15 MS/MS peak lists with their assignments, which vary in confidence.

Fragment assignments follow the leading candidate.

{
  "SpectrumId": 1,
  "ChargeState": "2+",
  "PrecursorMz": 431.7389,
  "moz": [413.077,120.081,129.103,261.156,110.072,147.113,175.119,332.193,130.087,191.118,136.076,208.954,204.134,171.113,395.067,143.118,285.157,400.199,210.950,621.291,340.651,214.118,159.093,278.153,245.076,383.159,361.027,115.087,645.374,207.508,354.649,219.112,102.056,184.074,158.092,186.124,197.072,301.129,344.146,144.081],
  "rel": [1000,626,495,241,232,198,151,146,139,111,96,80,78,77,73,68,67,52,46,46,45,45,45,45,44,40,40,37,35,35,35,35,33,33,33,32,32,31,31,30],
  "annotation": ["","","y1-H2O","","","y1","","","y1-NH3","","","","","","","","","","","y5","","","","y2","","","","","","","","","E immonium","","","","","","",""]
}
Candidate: LKDEVMK
Assignment confidence: 85%

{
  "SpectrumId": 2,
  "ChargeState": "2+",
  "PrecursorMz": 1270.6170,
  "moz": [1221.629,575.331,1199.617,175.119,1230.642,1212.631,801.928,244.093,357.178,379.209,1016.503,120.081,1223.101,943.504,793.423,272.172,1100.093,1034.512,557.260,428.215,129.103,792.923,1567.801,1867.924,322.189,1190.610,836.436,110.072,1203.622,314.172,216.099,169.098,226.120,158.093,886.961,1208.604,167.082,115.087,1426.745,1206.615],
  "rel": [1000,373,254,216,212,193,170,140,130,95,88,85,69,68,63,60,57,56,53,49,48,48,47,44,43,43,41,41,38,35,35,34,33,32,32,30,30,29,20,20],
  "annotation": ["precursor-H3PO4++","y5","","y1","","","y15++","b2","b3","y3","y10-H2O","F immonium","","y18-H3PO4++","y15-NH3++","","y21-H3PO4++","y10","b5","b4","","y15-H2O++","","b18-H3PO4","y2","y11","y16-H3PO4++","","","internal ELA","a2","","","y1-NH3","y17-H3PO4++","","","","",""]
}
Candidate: NELAELTS(ph)PTLTRPGSMSPVGFR
Assignment confidence: 70%
Not ruled out: NELAELTSPTLTRPGSMS(ph)PVGFR - 10%; NELAELTSPTLT(ph)RPGSMSPVGFR - 5%; NELAELTSPT(ph)LTRPGSMSPVGFR - 5%
The doubt is over which residue is modified.

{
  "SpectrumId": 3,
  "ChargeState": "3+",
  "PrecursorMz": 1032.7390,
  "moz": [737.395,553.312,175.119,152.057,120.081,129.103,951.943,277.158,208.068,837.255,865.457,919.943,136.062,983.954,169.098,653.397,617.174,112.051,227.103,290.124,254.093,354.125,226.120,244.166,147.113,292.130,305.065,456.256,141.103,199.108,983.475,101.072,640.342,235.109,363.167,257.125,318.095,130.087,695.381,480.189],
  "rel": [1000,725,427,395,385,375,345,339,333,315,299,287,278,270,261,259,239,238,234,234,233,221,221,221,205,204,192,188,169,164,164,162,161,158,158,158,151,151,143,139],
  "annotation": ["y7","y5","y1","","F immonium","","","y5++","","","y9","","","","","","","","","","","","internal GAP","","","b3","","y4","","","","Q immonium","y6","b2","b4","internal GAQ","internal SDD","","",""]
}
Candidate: SFGAQPES(ph)WEDDNNSDDEQGAPSPPPSR
Assignment confidence: 45%
Not ruled out: SFGAQPESWEDDNNS(ph)DDEQGAPSPPPSR - 45%
The doubt is over which residue is modified.

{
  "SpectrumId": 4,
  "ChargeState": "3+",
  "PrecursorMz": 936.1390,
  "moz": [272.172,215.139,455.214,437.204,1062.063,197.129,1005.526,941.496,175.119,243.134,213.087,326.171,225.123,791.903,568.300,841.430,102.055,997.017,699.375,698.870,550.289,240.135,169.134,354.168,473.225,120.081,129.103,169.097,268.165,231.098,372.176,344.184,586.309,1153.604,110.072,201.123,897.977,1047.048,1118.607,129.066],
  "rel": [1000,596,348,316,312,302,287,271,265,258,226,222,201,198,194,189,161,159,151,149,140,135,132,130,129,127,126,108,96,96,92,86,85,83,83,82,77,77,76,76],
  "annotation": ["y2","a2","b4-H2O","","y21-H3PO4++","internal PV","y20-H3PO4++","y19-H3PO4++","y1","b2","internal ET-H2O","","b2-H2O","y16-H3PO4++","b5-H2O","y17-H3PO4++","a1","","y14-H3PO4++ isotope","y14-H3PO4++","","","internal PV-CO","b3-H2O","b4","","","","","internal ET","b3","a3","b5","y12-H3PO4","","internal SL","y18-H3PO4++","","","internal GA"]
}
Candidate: EIETLIQSLVGESRPVSVSTGANS(ph)PR
Assignment confidence: 65%
Not ruled out: EIETLIQSLVGESRPVSVS(ph)TGANSPR - 15%; EIETLIQSLVGESRPVS(ph)VSTGANSPR - 10%; EIETLIQSLVGESRPVSVST(ph)GANSPR - 10%
The doubt is over which residue is modified.

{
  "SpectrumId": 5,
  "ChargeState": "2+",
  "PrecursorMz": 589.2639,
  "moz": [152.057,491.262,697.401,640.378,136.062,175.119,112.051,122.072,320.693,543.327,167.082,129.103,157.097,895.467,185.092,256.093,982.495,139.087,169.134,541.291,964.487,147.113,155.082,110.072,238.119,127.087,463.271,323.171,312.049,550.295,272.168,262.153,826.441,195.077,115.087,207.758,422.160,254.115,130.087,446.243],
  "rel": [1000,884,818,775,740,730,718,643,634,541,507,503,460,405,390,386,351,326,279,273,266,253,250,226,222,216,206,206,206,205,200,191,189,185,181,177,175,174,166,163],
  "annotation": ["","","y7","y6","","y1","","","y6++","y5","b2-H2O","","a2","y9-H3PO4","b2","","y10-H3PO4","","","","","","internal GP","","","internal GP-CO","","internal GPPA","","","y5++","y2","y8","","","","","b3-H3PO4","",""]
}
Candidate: PSS(ph)EGPPALSR
Assignment confidence: 98%

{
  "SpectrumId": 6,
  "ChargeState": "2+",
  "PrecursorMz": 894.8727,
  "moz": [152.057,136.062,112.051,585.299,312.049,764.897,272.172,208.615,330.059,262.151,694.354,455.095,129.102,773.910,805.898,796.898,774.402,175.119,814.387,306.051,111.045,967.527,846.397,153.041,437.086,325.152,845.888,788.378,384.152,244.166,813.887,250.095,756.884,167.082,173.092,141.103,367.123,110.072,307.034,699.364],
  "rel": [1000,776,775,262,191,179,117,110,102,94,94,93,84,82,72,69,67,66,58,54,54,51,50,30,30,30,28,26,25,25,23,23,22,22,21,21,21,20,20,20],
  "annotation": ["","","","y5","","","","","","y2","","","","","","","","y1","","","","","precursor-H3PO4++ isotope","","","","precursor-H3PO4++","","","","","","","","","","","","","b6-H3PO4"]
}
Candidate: NVM(ox)IRS(ph)PT(ph)EPPESR
Assignment confidence: 90%

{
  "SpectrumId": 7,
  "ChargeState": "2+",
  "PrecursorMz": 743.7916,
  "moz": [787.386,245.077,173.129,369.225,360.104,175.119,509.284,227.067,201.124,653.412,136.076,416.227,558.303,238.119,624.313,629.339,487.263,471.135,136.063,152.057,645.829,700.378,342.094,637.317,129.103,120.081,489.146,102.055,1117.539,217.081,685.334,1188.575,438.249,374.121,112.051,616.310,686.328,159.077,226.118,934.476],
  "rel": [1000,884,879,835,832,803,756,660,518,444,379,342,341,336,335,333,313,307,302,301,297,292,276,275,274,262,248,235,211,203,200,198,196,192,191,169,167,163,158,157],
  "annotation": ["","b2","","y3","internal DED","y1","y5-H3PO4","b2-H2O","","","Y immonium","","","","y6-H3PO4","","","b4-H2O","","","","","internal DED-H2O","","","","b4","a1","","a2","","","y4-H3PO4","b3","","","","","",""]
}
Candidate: (ac)-SDEDIYDAS(ph)PPR
Assignment confidence: 99%

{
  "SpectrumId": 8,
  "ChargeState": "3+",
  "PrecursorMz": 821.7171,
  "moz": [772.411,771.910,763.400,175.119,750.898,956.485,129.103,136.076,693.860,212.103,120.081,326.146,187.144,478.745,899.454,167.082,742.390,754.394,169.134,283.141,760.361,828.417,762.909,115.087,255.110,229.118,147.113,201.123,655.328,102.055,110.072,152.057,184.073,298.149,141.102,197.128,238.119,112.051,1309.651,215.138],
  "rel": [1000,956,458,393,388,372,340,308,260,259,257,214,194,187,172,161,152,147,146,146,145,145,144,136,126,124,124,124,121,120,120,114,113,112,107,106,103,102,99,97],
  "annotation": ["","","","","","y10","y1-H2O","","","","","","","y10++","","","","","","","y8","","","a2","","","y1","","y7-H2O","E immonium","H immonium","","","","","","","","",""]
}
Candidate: AAGS(ph)LSEKEGEPSALPVSSHGGSTK
Assignment confidence: 25%
Not ruled out: AAGSLSEKEGEPS(ph)ALPVSSHGGSTK - 20%; AAGSLS(ph)EKEGEPSALPVSSHGGSTK - 15%
The doubt is over which residue is modified.

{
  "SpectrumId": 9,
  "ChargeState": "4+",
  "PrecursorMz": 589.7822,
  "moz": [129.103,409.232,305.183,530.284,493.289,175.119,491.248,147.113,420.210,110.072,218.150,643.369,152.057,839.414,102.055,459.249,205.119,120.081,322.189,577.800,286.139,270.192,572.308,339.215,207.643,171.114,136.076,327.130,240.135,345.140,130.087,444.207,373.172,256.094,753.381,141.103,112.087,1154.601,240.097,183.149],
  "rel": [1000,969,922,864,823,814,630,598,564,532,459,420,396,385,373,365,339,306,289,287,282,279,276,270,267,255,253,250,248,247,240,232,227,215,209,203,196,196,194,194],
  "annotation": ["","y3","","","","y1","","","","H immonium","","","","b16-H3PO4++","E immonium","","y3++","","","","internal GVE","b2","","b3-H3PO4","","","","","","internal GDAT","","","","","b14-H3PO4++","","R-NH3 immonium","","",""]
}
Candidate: RLS(ph)VSTEPRPGVEDGDATPHR
Assignment confidence: 55%
Not ruled out: RLSVS(ph)TEPRPGVEDGDATPHR - 20%; RLSVST(ph)EPRPGVEDGDATPHR - 15%
The doubt is over which residue is modified.

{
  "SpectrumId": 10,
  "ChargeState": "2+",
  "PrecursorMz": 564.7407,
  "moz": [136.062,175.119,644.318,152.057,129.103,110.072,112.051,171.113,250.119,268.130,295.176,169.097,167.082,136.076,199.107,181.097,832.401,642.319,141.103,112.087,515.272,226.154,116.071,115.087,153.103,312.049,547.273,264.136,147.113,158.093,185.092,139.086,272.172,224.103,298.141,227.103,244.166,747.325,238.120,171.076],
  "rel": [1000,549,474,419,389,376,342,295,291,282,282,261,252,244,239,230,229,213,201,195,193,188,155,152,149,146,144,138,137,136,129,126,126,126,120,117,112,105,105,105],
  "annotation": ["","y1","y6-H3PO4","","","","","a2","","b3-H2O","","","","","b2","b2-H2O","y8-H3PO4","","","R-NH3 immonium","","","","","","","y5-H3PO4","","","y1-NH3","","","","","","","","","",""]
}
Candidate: TPSTPMT(ph)ASR
Assignment confidence: 50%
Not ruled out: TPSTPMTAS(ph)R - 35%
The doubt is over which residue is modified.

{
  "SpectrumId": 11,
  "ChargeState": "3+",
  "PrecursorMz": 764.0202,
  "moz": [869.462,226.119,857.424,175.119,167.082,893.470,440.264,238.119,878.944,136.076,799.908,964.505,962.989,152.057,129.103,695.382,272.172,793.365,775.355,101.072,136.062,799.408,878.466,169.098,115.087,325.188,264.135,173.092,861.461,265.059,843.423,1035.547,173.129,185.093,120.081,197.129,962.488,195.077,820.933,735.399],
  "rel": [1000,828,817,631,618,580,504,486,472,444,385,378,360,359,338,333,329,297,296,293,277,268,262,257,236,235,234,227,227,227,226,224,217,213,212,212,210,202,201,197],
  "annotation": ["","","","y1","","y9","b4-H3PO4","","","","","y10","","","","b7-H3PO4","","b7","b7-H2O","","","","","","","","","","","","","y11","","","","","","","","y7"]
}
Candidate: RTS(ph)LPSAPS(ph)PTAAGTSSVSLSR
Assignment confidence: 60%
Not ruled out: RT(ph)SLPSAPS(ph)PTAAGTSSVSLSR - 20%
The doubt is over which residue is modified.

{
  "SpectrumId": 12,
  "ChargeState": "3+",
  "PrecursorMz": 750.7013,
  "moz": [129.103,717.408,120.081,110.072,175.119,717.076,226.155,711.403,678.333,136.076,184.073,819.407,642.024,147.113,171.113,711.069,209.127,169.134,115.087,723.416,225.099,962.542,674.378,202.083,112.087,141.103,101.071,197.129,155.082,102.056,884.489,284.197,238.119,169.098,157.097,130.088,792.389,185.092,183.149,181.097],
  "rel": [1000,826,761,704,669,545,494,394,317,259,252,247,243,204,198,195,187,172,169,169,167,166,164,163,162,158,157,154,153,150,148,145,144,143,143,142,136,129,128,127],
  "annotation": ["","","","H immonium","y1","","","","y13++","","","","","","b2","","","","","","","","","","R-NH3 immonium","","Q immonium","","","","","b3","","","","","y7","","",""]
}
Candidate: IGLPVHPT(ph)PPSGPQSAHQGHR
Assignment confidence: 85%

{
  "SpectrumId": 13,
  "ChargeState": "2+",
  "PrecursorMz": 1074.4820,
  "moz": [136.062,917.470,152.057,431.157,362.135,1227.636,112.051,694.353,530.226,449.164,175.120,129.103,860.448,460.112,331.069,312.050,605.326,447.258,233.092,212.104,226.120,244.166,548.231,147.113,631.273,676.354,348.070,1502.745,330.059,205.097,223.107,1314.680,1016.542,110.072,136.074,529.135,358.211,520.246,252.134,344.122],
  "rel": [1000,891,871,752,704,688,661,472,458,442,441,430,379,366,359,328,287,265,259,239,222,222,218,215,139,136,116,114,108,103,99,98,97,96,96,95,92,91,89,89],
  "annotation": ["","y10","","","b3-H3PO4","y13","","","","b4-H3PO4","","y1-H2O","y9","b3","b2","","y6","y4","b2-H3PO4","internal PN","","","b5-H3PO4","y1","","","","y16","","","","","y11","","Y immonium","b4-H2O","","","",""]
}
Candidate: S(ph)YESVTSSPNVGPSASASNVK
Assignment confidence: 99%

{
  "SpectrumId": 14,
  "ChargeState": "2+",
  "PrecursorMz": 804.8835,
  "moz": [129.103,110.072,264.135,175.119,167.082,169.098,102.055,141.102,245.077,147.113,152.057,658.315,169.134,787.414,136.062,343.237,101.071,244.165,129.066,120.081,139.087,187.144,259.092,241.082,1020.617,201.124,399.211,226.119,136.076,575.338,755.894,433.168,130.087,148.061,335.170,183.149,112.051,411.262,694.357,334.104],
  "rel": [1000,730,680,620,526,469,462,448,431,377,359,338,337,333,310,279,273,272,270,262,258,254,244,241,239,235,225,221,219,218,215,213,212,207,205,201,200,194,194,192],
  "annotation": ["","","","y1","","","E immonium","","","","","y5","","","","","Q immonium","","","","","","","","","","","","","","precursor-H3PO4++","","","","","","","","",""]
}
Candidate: KVDIQSLS(ph)PEEQR
Assignment confidence: 30%
Not ruled out: KVDIQS(ph)LSPEEQR - 30%
The doubt is over which residue is modified.

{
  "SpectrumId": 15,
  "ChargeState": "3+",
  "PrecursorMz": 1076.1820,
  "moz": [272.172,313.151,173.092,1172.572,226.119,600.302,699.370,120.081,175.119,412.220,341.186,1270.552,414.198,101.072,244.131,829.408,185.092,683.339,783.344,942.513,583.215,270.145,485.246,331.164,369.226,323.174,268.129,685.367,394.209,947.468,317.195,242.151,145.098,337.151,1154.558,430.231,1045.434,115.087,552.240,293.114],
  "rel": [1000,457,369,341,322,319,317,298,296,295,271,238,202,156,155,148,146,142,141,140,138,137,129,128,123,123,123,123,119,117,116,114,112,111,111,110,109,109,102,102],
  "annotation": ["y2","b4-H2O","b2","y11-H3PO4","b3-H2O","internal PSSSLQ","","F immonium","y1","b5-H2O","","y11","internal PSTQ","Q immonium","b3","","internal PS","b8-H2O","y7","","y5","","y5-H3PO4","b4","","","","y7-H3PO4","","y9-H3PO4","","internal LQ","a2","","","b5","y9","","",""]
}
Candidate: TAASVPSSSLQVPSTQSSIQPQFDSLGSS(ph)PR
Assignment confidence: 85%
Not ruled out: TAASVPSSSLQVPSTQSSIQPQFDSLGS(ph)SPR - 5%
The doubt is over which residue is modified.

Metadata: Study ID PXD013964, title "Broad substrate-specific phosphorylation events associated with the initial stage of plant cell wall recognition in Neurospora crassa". The analysed material came from Neurospora crassa. The protease here was trypsin. The mass spectrometer used for acquisition was Q Exactive.